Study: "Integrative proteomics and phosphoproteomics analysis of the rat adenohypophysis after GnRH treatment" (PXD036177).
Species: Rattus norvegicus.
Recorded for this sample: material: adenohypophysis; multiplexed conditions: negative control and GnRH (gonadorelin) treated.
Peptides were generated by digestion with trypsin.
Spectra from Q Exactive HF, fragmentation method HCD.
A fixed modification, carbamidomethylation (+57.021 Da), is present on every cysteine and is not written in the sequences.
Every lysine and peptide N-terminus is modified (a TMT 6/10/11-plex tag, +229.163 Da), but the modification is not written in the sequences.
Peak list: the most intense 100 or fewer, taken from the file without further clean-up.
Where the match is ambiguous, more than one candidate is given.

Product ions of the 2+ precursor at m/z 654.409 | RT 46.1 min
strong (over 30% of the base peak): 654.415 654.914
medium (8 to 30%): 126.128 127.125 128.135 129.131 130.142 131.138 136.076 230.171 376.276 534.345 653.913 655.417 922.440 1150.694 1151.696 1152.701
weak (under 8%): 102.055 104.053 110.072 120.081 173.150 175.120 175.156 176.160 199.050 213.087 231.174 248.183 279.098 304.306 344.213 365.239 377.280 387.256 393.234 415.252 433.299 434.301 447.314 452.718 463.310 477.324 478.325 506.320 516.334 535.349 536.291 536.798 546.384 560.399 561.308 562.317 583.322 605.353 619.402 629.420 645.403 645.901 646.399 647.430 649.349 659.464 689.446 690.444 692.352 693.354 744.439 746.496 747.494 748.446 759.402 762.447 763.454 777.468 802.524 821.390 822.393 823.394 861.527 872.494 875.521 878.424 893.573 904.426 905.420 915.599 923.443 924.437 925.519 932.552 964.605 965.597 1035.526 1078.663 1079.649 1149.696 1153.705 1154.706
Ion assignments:
ion	m/z
immonium F	120.081
reporter ion	126.128
reporter ion	127.125
reporter ion	128.135
reporter ion	129.131
reporter ion	130.142
reporter ion	131.138
whole tag	230.171
whole tag 13C	231.174
b1	344.213
y5-NH3++	365.239
y1	376.276
y1 13C	377.280
a2	387.256
b2	415.252
y2	433.299
y2 13C	434.301
y3	546.384
parent-H2O++	645.403
parent-NH3++	645.901
parent-NH3++ 13C	646.399
b4	649.349
y4	659.464
b5-H2O	744.439
y5	746.496
y5 13C	747.494
b5	762.447
b5 13C	763.454
b6	875.521
y6	893.573
b7	932.552
y7	964.605
Rank 1: NAFSLLGK, 99%
Modified residues: only the fixed ones | Share of listed intensity explained: 39% | Bond coverage: 7 of 7 | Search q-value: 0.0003 | Observed mass: 1306.803 Da | Order not fixed by the main ion series: none
Apparently also in the isolation window: TTEMETIYDLGTK/3 at m/z 654.02, with y2 477.324, y3 534.345, b3 561.308, y4 647.430, b4 692.352, b5 821.390, b6 922.440, y6 925.519, b7 1035.526